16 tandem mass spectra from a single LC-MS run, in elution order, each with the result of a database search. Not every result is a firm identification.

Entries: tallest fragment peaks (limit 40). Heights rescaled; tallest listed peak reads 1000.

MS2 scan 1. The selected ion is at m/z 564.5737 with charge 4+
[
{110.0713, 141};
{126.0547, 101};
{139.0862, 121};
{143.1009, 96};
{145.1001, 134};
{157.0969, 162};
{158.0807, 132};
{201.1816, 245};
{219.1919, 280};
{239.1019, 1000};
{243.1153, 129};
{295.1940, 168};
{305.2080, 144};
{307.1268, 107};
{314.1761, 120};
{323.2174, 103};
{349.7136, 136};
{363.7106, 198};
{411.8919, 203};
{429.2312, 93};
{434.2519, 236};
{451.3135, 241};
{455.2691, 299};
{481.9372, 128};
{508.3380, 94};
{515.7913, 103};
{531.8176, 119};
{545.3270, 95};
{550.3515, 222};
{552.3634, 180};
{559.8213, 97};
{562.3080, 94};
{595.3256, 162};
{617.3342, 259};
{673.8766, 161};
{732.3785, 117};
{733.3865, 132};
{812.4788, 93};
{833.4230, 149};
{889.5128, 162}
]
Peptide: [+304.2054]-EHK[+304.2054]DN[+0.9840]LPPYTK[+304.2054]
Reliability: 0.98
Competing matches: none in contention
Identified fragments: 110.0713 Imm-H, 411.8919 b5+++, 434.2519 b1, 451.3135 y1, 455.2691 y5++, 481.9372 b7+++, 552.3634 y2, 559.8213 b4++, 617.3342 b5++, 673.8766 b6++, 812.4788 y4

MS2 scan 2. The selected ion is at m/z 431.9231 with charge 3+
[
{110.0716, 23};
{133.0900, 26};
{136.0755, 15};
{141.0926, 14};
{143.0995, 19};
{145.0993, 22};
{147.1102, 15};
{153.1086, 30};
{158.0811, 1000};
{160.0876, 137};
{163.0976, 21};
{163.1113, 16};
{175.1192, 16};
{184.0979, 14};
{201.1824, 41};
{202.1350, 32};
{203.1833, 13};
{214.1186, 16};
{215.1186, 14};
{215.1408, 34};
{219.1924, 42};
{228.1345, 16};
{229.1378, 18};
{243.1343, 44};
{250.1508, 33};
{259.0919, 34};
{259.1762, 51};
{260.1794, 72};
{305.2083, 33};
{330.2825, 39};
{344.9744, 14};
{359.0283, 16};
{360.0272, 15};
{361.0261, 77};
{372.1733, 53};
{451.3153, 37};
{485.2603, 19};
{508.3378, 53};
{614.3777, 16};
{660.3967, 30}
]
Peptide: IEEIISTGK[+304.2054]
Reliability: 0.80
Competing matches: none in contention
Identified fragments: 215.1408 a2, 243.1343 b2, 372.1733 b3, 451.3153 y1, 485.2603 b4, 508.3378 y2

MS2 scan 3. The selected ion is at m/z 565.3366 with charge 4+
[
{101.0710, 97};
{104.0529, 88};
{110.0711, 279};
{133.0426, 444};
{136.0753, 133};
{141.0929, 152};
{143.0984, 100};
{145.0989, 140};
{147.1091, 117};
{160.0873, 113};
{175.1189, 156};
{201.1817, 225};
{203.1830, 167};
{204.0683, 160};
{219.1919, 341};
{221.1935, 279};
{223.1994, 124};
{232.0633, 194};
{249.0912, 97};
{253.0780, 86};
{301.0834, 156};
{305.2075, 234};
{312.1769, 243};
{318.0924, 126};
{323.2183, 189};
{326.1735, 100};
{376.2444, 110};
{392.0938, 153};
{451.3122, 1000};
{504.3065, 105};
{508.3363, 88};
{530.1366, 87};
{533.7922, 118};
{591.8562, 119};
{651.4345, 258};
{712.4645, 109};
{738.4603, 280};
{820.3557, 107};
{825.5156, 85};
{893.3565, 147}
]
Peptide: [+304.2054]-AQM[+15.9949]VK[+304.2054]PGGILVIDHR
Reliability: 0.60
Competing matches: none in contention
Identified fragments: 101.0710 Imm-Q, 104.0529 Imm-M, 110.0711 Imm-H, 175.1189 y1, 312.1769 y2, 376.2444 b1, 504.3065 b2, 591.8562 b5++

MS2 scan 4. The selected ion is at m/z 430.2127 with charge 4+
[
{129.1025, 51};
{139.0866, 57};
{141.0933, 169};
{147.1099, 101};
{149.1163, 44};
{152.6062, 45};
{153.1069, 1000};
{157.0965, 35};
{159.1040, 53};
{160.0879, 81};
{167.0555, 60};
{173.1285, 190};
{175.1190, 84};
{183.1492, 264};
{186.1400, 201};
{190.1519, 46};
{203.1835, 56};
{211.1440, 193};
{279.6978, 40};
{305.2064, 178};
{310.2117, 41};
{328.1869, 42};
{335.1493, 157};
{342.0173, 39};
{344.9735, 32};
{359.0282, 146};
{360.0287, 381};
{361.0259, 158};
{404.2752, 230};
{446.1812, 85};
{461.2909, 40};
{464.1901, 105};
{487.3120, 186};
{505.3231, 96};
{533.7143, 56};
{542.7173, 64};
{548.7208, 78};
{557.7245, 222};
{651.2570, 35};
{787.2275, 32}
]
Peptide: [+304.2054]-VTVPIVSDDEC[+57.0215]R and an aluminium ion in place of three protons (+23.958 Da), position not fixed by the fragments
Reliability: 0.90
Competing matches: none in contention
Identified fragments: 175.1190 y1, 310.2117 internal-VPI, 335.1493 y2, 404.2752 b1, 446.1812 y3-H2O, 464.1901 y3, 487.3120 b2-H2O, 505.3231 b2, 548.7208 y9-H2O++, 557.7245 y9++, 651.2570 internal-PIVSD[+23.9581]D, 787.2275 y6-H2O

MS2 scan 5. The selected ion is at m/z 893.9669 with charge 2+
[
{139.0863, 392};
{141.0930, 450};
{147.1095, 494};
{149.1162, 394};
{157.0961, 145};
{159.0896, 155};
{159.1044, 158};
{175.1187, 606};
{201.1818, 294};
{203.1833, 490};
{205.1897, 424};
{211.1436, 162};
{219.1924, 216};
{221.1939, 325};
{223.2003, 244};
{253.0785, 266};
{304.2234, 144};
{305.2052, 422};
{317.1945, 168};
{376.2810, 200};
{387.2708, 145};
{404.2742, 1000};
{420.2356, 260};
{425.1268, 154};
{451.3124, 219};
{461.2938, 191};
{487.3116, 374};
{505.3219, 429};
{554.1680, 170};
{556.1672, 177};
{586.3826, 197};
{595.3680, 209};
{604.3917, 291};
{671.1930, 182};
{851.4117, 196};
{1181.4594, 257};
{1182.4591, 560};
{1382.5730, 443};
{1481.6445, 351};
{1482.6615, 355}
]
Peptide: unknown

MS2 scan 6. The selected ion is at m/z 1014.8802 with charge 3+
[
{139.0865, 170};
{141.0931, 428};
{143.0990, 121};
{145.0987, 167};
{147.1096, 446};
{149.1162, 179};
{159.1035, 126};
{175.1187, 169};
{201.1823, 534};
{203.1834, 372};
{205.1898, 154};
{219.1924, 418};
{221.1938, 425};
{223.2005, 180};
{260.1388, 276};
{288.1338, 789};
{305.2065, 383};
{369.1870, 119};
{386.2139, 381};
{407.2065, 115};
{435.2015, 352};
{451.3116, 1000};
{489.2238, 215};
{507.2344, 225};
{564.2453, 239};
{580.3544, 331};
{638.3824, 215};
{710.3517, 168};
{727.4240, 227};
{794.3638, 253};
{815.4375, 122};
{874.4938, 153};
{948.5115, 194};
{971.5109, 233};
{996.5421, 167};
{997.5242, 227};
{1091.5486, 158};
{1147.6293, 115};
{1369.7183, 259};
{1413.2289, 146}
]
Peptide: TK[+304.2054]EALGGADSGLK[+304.2054]DFESATGIPNR
Reliability: 0.60
Competing matches: none in contention
Identified fragments: 175.1187 y1, 369.1870 y3-NH3, 386.2139 y3, 815.4375 y8, 948.5115 y15++, 1091.5486 y10, 1147.6293 b9

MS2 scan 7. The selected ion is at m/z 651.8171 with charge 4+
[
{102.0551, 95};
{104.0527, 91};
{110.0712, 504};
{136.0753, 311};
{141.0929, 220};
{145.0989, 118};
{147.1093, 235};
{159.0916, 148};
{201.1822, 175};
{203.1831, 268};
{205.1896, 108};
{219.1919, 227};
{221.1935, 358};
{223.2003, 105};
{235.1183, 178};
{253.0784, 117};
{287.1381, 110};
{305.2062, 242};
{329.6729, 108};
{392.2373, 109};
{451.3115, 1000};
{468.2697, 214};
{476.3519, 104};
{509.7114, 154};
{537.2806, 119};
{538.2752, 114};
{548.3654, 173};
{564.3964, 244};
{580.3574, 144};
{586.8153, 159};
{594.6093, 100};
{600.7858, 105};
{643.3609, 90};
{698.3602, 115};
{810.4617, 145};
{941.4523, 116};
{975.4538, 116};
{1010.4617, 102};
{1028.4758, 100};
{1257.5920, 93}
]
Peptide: [+304.2054]-SHEEGLENVHTEDVSVPHWV
Reliability: 0.45
Competing matches: none in contention
Identified fragments: 102.0551 Imm-E, 110.0712 Imm-H, 159.0916 Imm-W, 329.6729 b3++, 392.2373 b1, 538.2752 y4, 594.6093 b13+++, 600.7858 b8++, 975.4538 b15-H2O++

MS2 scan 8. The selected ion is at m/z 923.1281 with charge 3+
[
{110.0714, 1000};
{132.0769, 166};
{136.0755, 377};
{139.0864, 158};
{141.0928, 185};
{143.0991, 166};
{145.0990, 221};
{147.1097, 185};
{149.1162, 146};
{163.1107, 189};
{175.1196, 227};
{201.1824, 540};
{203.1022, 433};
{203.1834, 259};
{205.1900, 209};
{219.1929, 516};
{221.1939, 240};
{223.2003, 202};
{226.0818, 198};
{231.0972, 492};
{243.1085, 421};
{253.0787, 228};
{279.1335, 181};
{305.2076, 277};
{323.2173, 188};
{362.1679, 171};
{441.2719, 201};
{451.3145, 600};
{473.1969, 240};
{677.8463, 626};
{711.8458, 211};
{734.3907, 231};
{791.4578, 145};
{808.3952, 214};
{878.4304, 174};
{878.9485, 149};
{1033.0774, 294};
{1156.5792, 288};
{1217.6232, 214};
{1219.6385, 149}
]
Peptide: TENQVDLLVVYAHEGGTTEMEK[+304.2054]
Reliability: 0.85
Competing matches: none in contention
Protein: Uncharacterized protein (C7M84_022289, A0A3R7MS62); Location: 407-428
Identified fragments: 110.0714 Imm-H, 136.0755 Imm-Y, 203.1022 a2, 231.0972 b2, 441.2719 internal-VDLL, 451.3145 y1, 473.1969 b4, 711.8458 y10++, 878.4304 y13++, 1156.5792 y8

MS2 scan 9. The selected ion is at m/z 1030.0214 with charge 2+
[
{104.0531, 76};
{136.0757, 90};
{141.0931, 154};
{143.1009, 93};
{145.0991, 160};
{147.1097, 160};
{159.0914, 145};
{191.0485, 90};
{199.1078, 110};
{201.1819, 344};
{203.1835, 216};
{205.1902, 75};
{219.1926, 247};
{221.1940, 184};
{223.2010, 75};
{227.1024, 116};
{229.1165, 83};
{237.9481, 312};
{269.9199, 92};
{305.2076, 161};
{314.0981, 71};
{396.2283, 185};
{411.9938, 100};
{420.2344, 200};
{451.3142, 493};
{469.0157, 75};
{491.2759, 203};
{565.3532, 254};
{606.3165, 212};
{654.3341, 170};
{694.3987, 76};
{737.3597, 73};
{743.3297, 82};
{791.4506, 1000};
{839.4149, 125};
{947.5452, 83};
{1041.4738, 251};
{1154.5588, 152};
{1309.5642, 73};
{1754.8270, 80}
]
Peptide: [+304.2054]-WDMAEEENWIK[+304.2054]
Reliability: 0.70
Competing matches: none in contention
Identified fragments: 104.0531 Imm-M, 159.0914 Imm-W, 451.3142 y1, 606.3165 b2, 737.3597 b3, 1309.5642 b8

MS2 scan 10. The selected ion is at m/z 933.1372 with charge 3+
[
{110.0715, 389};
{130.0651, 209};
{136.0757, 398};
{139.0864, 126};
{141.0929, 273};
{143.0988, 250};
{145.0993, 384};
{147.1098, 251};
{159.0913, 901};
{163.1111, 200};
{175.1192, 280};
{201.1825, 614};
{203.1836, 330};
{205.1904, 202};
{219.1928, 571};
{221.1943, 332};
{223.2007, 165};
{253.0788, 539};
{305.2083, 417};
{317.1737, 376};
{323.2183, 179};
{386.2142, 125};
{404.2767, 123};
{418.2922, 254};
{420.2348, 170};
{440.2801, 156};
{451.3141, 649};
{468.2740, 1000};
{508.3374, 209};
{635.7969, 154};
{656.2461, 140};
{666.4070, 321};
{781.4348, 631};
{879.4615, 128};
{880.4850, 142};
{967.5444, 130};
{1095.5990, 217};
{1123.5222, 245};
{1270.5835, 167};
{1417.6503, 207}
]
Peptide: [+304.2054]-YPADEN[+0.9840]QFFWVGASVN[+0.9840]GTGK[+304.2054]
Reliability: 0.80
Competing matches: [+304.2054]-YPADENQ[+0.9840]FFWVGASVN[+0.9840]GTGK[+304.2054], 0.15
Protein: C-type lectin (C7M84_006995, A0A3R7MEV3); Location: 95-114
Identified fragments (first sequence): 136.0757 Imm-Y, 159.0913 Imm-W, 440.2801 a1, 451.3141 y1, 468.2740 b1, 508.3374 y2, 656.2461 internal-PADEN[+0.9840]Q, 666.4070 y4, 781.4348 y5, 967.5444 y7, 1095.5990 y9, 1123.5222 b7, 1270.5835 b8, 1417.6503 b9

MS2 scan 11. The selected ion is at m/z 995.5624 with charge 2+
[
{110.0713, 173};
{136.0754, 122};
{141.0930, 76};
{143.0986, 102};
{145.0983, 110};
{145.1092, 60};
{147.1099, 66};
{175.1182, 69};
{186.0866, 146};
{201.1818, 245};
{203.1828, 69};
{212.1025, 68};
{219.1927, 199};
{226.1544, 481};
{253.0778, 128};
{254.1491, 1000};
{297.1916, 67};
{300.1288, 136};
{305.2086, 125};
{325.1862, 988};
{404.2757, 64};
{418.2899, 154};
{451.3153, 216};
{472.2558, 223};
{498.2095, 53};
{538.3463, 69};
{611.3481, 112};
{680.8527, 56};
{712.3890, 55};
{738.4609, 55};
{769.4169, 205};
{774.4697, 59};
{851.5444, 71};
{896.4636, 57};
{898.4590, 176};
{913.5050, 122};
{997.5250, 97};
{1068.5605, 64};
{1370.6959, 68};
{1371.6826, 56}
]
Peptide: ANNLPNLDSSILSLSK[+304.2054]
Reliability: 0.85
Competing matches: none in contention
Protein: phospholipase D (C7M84_008512, A0A3R7PIK3); Location: 194-209
Identified fragments: 186.0866 b2, 300.1288 b3, 305.2086 tag ion, 451.3153 y1, 538.3463 y2, 738.4609 y4, 851.5444 y5

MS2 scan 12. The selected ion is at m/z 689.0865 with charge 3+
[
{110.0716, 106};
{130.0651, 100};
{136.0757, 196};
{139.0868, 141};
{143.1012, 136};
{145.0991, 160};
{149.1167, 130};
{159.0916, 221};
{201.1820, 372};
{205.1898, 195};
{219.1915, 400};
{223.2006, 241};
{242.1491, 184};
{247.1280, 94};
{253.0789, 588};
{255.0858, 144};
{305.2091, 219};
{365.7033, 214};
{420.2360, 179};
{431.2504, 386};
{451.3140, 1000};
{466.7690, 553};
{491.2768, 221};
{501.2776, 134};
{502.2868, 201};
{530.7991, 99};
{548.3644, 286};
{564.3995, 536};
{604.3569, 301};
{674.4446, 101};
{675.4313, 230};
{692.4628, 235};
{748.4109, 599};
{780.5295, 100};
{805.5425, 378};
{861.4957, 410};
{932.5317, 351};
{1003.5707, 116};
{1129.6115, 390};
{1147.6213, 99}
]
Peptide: [+304.2054]-DAISGLAAGSILQLK[+304.2054]
Reliability: 0.75
Competing matches: none in contention
Identified fragments: 242.1491 internal-LQ, 305.2091 tag ion, 420.2360 b1, 451.3140 y1, 491.2768 b2, 564.3995 y2, 604.3569 b3, 674.4446 y3-H2O, 675.4313 y3-NH3, 692.4628 y3, 748.4109 b5, 805.5425 y4, 861.4957 b6, 932.5317 b7, 1003.5707 b8, 1129.6115 b10-H2O, 1147.6213 b10

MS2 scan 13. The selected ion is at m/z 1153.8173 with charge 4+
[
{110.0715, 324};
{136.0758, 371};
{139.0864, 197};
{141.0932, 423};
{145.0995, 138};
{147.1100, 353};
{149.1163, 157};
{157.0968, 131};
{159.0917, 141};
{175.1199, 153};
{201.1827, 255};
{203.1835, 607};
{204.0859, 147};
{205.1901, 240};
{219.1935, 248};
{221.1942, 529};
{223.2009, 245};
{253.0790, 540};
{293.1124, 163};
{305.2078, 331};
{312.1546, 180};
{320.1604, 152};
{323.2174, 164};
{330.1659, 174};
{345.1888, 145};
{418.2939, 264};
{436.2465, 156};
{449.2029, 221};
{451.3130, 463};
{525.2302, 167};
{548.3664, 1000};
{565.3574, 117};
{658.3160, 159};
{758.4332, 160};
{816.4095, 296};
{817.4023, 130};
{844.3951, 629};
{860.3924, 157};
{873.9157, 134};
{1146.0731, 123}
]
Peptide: TSRPESWPPSQNGDGYFQGDGFMTILIDGEEYGK[+304.2054]PK[+304.2054]
Reliability: 0.60
Competing matches: none in contention
Identified fragments: 136.0758 Imm-Y, 159.0917 Imm-W, 345.1888 b3, 451.3130 y1, 548.3664 y2, 658.3160 b6, 758.4332 y8++, 844.3951 b7

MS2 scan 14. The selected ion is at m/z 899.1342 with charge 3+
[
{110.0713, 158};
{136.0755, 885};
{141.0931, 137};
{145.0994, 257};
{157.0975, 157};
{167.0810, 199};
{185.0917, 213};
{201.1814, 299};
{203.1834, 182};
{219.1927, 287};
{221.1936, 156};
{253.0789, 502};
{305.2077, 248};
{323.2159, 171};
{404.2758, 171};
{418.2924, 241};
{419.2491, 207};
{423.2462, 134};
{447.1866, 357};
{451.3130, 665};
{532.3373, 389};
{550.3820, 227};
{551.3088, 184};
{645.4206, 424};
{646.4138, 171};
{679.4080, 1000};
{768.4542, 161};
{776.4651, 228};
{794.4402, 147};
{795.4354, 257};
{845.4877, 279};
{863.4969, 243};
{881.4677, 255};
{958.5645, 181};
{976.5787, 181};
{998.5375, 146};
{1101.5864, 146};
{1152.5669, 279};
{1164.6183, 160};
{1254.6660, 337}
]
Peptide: [+304.2054]-NIIMSIYDYNPSVSDPMK[+304.2054]
Reliability: 0.99
Competing matches: none in contention
Protein: Eukaryotic translation initiation factor 3 subunit C (C7M84_004867, A0A423TJI5); Location: 68-85
Identified fragments: 136.0755 Imm-Y, 157.0975 internal-PS-CO, 167.0810 internal-PS-H2O, 185.0917 internal-PS, 419.2491 b1, 451.3130 y1, 532.3373 b2, 645.4206 b3, 679.4080 y3, 776.4651 b4, 794.4402 y4, 845.4877 b5-H2O, 863.4969 b5, 881.4677 y5, 958.5645 b6-H2O, 976.5787 b6, 1164.6183 y8, 1254.6660 b8

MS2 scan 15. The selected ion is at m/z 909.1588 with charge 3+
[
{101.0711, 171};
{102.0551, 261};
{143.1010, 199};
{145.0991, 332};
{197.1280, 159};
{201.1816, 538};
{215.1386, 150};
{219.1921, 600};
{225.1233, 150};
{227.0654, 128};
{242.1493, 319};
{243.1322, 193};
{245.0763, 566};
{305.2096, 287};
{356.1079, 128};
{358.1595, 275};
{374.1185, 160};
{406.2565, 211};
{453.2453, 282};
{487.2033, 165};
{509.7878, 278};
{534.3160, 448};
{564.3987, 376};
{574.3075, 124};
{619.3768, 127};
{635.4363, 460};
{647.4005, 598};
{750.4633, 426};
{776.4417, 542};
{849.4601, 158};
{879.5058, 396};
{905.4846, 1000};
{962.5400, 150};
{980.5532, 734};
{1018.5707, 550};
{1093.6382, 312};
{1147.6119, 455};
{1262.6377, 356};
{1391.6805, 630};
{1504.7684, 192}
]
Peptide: [+304.2054]-TQIEELEDELQLTEDAK[+304.2054]L
Reliability: 0.99
Competing matches: none in contention
Protein: Putative myosin heavy chain, non-muscle-like (C7M84_023302, A0A3R7MQU7); Location: 1075-1092
Identified fragments: 101.0711 Imm-Q, 102.0551 Imm-E, 197.1280 internal-LT-H2O, 215.1386 internal-LT, 225.1233 internal-IE-H2O, 227.0654 internal-ED-H2O, 242.1493 internal-QI, 243.1322 internal-IE, 245.0763 internal-ED, 305.2096 tag ion, 356.1079 internal-EDE-H2O, 358.1595 internal-LED, 374.1185 internal-EDE, 406.2565 b1, 487.2033 internal-ELED, 534.3160 b2, 564.3987 y2, 635.4363 y3, 647.4005 b3, 750.4633 y4, 776.4417 b4, 879.5058 y5, 905.4846 b5, 962.5400 y6-H2O, 980.5532 y6, 1018.5707 b6, 1093.6382 y7, 1147.6119 b7, 1262.6377 b8, 1391.6805 b9, 1504.7684 b10

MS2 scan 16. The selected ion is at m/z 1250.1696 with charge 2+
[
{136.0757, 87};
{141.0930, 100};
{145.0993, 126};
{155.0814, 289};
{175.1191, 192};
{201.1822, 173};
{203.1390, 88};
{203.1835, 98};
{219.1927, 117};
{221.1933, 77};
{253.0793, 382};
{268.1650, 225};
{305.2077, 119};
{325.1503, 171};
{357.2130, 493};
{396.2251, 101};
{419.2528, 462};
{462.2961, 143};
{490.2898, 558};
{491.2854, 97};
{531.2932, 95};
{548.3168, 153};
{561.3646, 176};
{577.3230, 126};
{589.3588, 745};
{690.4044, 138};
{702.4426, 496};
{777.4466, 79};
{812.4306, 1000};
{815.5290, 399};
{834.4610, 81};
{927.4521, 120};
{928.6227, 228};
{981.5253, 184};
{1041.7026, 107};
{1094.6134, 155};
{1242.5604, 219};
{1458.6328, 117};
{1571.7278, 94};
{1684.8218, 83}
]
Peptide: [+304.2054]-NAVILLITDGEEN[+0.9840]TYPYIR
Reliability: 0.99
Competing matches: none in contention
Protein: VWFA domain-containing protein (C7M84_015310, A0A423SR26); Location: 402-420
Identified fragments: 136.0757 Imm-Y, 175.1191 y1, 419.2528 b1, 462.2961 a2, 490.2898 b2, 531.2932 y4-NH3, 548.3168 y4, 561.3646 a3, 589.3588 b3, 702.4426 b4, 812.4306 y6, 815.5290 b5, 927.4521 y7, 928.6227 b6, 1041.7026 b7, 1242.5604 y10, 1458.6328 y12, 1571.7278 y13, 1684.8218 y14

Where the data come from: Sample species: Penaeus vannamei. Sample details: material: hepatopancreas; treatment: white spot syndrome virus infection; time: 12 h post infection. Protease used: trypsin. The peptides were measured on Q Exactive HF.